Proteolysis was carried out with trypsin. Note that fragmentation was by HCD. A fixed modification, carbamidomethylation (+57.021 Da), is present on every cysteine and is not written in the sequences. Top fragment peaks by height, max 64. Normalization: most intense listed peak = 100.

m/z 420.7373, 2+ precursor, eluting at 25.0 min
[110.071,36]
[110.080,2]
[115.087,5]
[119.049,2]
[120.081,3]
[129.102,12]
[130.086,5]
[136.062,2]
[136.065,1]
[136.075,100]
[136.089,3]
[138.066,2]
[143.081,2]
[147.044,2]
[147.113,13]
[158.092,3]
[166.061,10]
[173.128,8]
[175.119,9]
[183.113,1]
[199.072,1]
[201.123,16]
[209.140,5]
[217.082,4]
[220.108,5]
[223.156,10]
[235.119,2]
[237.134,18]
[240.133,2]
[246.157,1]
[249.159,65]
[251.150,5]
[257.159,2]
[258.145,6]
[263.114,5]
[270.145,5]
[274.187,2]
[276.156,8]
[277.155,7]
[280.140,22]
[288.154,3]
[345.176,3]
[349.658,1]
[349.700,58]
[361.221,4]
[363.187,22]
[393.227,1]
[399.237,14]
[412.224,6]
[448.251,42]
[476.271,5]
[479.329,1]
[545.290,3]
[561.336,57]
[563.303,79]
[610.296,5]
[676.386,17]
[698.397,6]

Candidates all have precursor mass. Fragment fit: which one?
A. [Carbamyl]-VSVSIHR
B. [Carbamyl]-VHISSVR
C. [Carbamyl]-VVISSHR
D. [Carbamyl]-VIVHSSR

Best fit: B

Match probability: 0.85
Annotation: 110.071 imm(H), 115.087 a1, 143.081 b1, 158.092 y1-NH3, 175.119 y1, 257.159 y2-NH3, 270.145 internal-ISS-H2O, 274.187 y2, 280.140 b2, 288.154 internal-ISS, 349.700 y6++, 361.221 y3, 393.227 b3, 412.224 precursor-NH3++, 448.251 y4, 561.336 y5, 698.397 y6